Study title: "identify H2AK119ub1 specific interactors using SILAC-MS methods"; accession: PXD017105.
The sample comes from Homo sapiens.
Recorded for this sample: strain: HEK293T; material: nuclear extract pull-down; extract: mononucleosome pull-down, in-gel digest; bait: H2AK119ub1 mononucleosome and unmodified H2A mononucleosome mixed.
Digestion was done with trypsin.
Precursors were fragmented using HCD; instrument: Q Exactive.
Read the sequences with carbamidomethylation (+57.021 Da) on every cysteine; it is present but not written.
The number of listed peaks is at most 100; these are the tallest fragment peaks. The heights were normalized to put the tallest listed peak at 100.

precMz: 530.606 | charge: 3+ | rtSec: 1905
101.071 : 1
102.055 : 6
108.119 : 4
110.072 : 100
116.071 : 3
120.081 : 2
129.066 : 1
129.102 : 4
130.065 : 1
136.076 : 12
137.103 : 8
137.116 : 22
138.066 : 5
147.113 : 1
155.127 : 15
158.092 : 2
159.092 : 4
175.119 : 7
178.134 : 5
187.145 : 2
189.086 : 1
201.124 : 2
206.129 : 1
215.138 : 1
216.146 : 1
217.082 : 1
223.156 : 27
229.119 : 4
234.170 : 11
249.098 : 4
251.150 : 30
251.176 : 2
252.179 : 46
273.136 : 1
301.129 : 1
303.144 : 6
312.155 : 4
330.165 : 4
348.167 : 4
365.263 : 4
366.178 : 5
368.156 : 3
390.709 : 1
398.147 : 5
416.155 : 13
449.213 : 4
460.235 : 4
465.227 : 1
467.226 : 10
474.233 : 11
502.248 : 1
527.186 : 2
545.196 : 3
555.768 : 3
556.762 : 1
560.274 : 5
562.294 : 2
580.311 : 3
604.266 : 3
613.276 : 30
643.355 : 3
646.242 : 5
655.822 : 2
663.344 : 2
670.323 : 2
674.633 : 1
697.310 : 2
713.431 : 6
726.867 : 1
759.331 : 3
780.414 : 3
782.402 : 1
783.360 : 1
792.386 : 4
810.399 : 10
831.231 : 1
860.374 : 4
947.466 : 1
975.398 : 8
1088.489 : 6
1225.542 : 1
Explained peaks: 155.127 (y1+); 252.179 (y2+); 365.263 (y3+); 643.355 (y5+); 780.414 (y6+); 390.709 (y6++); 562.294 (y9++); 726.867 (y12++); 251.150 (b2+); 366.178 (b3+); 467.226 (b4+); 580.311 (b5+); 810.399 (b7+); 947.466 (b8+); 474.233 (b8++); 555.768 (b9++); 1225.542 (b10+); 613.276 (b10++); 137.116 (y1-H2O+); 234.170 (y2-H2O+); 348.167 (b3-H2O+); 449.213 (b4-H2O+); 663.344 (b6-H2O+); 792.386 (b7-H2O+); 465.227 (b8-H2O++); 604.266 (b10-H2O++); 223.156 (a2+); 782.402 (a7+); 187.145 (internal-TL-CO); 189.086 (internal-DT-CO); 201.124 (internal-LD-CO); 215.138 (internal-TL); 217.082 (internal-DT); 229.119 (internal-LD); 273.136 (internal-HY-CO); 301.129 (internal-HY); 312.155 (internal-LDT-H2O); 330.165 (internal-LDT); 368.156 (internal-TEH); 416.155 (internal-HYD); 545.196 (internal-EHYD); 102.055 (imm(E)); 110.072 (imm(H)); 136.076 (imm(Y))
Proposed sequence: HLDTLTEHYDIPK(+8.01)
Match confidence: confident
Also possible: nothing close
PTMs: a heavy SILAC label on K13; Elemental formula: C65[13C]6H108N16[15N]2O23; Explained intensity: 77%; Bond coverage: 11 of 12; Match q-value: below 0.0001; Organism: Homo sapiens; Order not fixed by the main ion series: T6-E7